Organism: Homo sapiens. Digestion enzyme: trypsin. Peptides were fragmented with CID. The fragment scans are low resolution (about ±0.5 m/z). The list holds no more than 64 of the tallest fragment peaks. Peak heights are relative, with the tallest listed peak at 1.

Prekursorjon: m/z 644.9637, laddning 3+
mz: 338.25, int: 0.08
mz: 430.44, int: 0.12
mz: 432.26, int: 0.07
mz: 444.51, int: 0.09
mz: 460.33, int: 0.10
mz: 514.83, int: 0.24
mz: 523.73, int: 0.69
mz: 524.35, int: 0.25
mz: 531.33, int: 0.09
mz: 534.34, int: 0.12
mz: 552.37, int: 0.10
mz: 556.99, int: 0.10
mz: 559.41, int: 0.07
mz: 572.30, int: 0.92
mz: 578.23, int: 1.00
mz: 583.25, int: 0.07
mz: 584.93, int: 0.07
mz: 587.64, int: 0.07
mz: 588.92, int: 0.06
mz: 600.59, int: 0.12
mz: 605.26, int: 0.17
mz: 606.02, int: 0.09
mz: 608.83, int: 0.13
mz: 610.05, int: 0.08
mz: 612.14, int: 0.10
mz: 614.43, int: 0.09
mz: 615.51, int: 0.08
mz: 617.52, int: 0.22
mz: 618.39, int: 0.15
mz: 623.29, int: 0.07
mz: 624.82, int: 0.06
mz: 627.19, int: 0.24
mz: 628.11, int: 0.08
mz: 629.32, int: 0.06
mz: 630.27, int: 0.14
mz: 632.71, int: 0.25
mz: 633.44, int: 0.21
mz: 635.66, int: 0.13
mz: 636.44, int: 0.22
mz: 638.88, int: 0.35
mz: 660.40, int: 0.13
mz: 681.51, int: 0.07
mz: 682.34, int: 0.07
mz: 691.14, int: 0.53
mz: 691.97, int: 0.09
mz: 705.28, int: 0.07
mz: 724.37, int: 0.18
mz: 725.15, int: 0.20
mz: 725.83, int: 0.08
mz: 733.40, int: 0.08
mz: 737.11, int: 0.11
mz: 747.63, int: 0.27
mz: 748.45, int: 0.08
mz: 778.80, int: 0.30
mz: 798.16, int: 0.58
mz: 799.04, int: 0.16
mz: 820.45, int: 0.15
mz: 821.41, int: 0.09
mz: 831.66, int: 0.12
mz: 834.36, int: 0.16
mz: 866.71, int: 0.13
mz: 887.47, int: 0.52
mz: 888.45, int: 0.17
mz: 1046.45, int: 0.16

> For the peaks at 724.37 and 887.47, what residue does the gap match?
Observed difference: 163.10. Matching residue: tyrosine (Y). Residue mass: 163.06.

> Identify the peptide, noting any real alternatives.
SIHC(cam)LLYPDTDWC(cam)PR
Posterior probability: 99%
Lower-ranked matches: none found

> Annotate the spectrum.
b3 (338.25), y3 (432.26), b7^2+ (444.51), y8^2+ (523.73), y13^3+ (578.23), y9^2+ (605.26), precursor-H2O^3+ (638.88), b6 (724.37), y5 (733.40), y12^2+ (798.16), b13^2+ (831.66), y6 (834.36), b7 (887.47), b7 isotope (888.45), y8 (1046.45)

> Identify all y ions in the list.
y3, y5, y6, y8, y9, y12 and y13.